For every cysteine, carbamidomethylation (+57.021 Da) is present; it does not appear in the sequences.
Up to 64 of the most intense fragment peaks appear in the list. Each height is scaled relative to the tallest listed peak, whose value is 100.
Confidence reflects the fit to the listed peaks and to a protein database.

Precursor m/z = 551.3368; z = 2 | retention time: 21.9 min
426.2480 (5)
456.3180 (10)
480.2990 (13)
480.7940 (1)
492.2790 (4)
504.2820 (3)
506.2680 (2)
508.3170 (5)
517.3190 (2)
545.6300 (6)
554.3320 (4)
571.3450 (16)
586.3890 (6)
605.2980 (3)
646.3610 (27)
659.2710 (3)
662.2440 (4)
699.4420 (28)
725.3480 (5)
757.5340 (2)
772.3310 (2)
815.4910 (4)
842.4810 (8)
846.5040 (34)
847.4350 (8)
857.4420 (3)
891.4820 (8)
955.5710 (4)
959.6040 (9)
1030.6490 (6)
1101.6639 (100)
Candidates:
* AAIFKDPVLK (0.99)
Formula: C53H88N12O13
Monoisotopic mass: 1100.6594 Da
Precursor mass error: -0.3 ppm
Share of listed intensity explained: 76%
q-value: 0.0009
Order not fixed by the main ion series: P7-V8
Peak labels:
426.2480 (5) none
456.3180 (10) y4
480.2990 (13) y8 2+
480.7940 (1) none
492.2790 (4) none
504.2820 (3) int IFKD
506.2680 (2) none
508.3170 (5) none
517.3190 (2) none
545.6300 (6) none
554.3320 (4) none
571.3450 (16) y5
586.3890 (6) none
605.2980 (3) none
646.3610 (27) b6
659.2710 (3) none
662.2440 (4) none
699.4420 (28) y6
725.3480 (5) none
757.5340 (2) none
772.3310 (2) none
815.4910 (4) none
842.4810 (8) b8
846.5040 (34) y7
847.4350 (8) none
857.4420 (3) none
891.4820 (8) none
955.5710 (4) b9
959.6040 (9) y8
1030.6490 (6) y9
1101.6639 (100) prec

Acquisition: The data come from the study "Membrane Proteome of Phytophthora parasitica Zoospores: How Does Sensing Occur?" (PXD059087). This one is from Phytophthora nicotianae. Conditions of this sample: material: zoospore cell body membrane fraction; time: zoospore stage; medium: V8 liquid medium, then 2% water agar for 7 days, zoospores released in water; extract: membrane-enriched (Mem-PER), SDS-PAGE gel band in-gel tryptic digest. Enzyme used for proteolysis: trypsin. Spectrometer: timsTOF Pro.